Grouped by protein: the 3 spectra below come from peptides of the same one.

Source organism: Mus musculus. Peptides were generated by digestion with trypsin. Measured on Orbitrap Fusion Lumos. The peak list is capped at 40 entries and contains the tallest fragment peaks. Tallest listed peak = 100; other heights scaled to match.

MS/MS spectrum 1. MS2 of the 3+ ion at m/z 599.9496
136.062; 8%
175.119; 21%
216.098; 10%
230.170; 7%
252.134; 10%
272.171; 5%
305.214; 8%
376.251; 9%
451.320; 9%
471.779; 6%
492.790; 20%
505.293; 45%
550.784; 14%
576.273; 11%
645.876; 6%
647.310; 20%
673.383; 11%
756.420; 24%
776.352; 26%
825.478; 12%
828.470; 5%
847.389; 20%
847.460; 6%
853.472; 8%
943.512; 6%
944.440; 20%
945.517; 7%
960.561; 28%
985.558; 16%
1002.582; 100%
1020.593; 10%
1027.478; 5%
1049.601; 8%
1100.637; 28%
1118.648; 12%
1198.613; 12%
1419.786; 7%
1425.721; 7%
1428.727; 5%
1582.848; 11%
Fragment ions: [(175.119, "y1 +R"), (576.273, "y5"), (647.310, "y6 +A"), (776.352, "y7 +E"), (847.389, "y8 +A"), (944.440, "y9 +P"), (376.251, "b1 +[+304.2071]-A"), (505.293, "b2 +E"), (673.383, "b4 +PA"), (1027.478, "y10-H3PO4"), (756.420, "b5-H3PO4"), (853.472, "b6-H3PO4"), (305.214, "intact tag")]
Top candidate: [+304.2071]-AEPAT[+79.9663]PAEAAQSDR [99%]

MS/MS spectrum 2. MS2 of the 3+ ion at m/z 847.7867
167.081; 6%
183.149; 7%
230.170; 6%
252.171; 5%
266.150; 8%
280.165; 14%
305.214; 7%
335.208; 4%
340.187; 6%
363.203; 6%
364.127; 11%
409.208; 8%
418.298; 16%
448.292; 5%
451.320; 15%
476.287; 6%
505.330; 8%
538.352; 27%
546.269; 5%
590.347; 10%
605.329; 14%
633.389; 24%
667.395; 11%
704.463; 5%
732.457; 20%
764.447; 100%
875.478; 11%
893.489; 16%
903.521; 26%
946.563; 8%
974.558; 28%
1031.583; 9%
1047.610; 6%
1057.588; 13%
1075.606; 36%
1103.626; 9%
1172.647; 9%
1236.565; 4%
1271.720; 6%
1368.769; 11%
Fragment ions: [(451.320, "y1 +K[+304.2071]"), (538.352, "y2 +S"), (667.395, "y3 +E"), (764.447, "y4 +P"), (893.489, "y5 +E"), (1103.626, "y7 +PI"), (418.298, "b1 +[+304.2071]-L"), (505.330, "b2 +S"), (633.389, "b3 +Q"), (732.457, "b4 +V"), (903.521, "b6 +NG"), (974.558, "b7 +A"), (1075.606, "b8 +T"), (1271.720, "b10 +PV"), (875.478, "y5-H2O"), (1368.769, "y10-H3PO4"), (1057.588, "b8-H2O"), (704.463, "a4"), (946.563, "a7"), (1047.610, "a8"), (340.187, "int. PIE"), (364.127, "int. PVS[+79.9663]"), (305.214, "intact tag")]
Top candidate: [+304.2071]-LSQVNGATPVS[+79.9663]PIEPESK[+304.2071] [99%]

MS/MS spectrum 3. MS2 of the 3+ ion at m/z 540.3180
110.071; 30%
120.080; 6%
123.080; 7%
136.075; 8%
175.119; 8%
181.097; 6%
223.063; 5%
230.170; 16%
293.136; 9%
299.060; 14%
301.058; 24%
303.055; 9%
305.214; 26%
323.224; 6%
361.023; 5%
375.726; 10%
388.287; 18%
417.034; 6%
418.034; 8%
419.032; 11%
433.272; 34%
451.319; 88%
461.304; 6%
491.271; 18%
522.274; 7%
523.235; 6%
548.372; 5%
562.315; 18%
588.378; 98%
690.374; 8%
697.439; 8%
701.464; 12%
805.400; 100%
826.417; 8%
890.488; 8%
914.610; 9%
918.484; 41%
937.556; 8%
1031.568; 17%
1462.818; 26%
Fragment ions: [(451.319, "y1 +K[+304.2071]"), (588.378, "y2 +H"), (701.464, "y3 +L"), (433.272, "b1 +[+304.2071]-Q"), (562.315, "b2 +E"), (690.374, "b3 +Q"), (805.400, "b4 +D"), (918.484, "b5 +L"), (1031.568, "b6 +L"), (890.488, "a5"), (110.071, "H immonium"), (305.214, "intact tag")]
Top candidate: [+304.2071]-QEQDLLHK[+304.2071] [99%]

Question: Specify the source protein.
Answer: Myb-binding protein 1A (Mybbp1a, Q7TPV4).

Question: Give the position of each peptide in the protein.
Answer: AEPATPAEAAQSDR (10-23), QEQDLLHK (867-874), LSQVNGATPVSPIEPESK (1270-1287).

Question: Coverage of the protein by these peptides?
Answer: Coverage: 40 of 1344 residues, 3%.